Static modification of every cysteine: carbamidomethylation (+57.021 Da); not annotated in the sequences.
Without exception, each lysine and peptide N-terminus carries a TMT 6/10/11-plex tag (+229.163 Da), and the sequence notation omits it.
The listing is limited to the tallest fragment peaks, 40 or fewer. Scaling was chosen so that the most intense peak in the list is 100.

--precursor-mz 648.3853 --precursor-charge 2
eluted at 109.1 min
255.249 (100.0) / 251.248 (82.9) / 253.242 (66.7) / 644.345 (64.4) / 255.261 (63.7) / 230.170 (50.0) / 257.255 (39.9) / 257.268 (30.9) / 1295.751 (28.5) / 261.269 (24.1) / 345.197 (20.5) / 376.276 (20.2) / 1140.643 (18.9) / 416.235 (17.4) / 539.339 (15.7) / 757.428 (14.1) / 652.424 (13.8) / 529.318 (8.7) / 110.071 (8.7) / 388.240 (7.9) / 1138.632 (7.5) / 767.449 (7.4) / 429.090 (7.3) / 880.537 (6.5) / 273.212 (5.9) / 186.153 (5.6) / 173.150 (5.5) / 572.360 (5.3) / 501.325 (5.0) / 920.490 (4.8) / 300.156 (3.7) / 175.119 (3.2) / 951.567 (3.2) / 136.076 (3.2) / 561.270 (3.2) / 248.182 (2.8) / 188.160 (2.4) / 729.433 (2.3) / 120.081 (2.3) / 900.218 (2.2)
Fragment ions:
136.076	Imm-Y
230.170	intact tag
300.156	internal ALD
345.197	b_1
376.276	y_1
388.240	a_2
416.235	b_2
501.325	a_3
529.318	b_3
539.339	y_2
644.345	b_4
652.424	y_3
729.433	a_5
757.428	b_5
767.449	y_4
880.537	y_5
920.490	b_6
951.567	y_6
Proposed peptide: DALDIYK (prob. 0.99)
Modified residues: only the fixed ones; Formula: C54[13C]8H100N10[15N]2O17; Calculated monoisotopic mass: 1294.7538 Da; Share of listed intensity explained: 34%; Cleavages seen: 6 of 6; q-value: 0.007; Measured neutral mass: 1294.756 Da

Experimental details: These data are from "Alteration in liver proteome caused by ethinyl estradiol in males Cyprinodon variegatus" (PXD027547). Source species: Cyprinodon variegatus. Recorded for this sample: run type: fraction series; material: liver; sex: male; TMT mix: 5 ethinyl estradiol 100 ng/L pools and 5 solvent control (DMSO) pools; time: 7 days exposure. Protease: trypsin. Acquisition was done on LTQ Orbitrap Elite.